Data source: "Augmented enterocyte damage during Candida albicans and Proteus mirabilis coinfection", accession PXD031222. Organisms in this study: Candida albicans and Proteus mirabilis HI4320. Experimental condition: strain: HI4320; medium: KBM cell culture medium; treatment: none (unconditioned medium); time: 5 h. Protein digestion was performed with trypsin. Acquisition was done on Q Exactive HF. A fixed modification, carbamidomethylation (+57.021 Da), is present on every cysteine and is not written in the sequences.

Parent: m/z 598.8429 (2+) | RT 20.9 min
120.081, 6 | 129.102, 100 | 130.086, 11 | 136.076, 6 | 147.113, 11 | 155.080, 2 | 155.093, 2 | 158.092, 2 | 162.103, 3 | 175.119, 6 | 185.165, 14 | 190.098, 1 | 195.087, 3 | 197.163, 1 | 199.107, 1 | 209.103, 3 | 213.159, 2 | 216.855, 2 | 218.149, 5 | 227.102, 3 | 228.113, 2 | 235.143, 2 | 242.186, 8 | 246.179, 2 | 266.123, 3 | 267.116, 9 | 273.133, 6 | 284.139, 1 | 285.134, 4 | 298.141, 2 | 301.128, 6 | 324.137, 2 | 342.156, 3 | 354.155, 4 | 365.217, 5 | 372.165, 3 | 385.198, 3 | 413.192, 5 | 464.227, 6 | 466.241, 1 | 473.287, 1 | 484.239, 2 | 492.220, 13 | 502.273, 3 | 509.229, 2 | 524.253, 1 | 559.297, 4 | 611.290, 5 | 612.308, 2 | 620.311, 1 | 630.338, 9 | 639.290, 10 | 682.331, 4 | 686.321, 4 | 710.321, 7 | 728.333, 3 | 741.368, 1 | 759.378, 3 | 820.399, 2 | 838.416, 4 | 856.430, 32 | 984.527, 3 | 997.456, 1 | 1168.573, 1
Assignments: 120.081 [imm. F], 129.102 [y1-H2O], 130.086 [y1-NH3], 147.113 [y1], 185.165 [a2], 213.159 [b2], 218.149 [y2], 266.123 [int. AGH], 298.141 [int. PEA], 342.156 [int. GHF], 365.217 [y3], 413.192 [int. AGHF], 492.220 [int. PEAGH], 502.273 [y4], 559.297 [y5], 630.338 [y6], 639.290 [int. PEAGHF], 741.368 [y7-H2O], 759.378 [y7], 838.416 [y8-H2O], 856.430 [y8], 984.527 [y9]
Plausible peptides:
1. VLKPEAGHFAK (0.99)
Modifications: none; Elemental formula: C56H89N15O14; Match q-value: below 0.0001; Protein: Large ribosomal subunit protein uL3 (rplC, B4F1I4); Position in protein: 60-70; Stretches of unproven order: V1-L2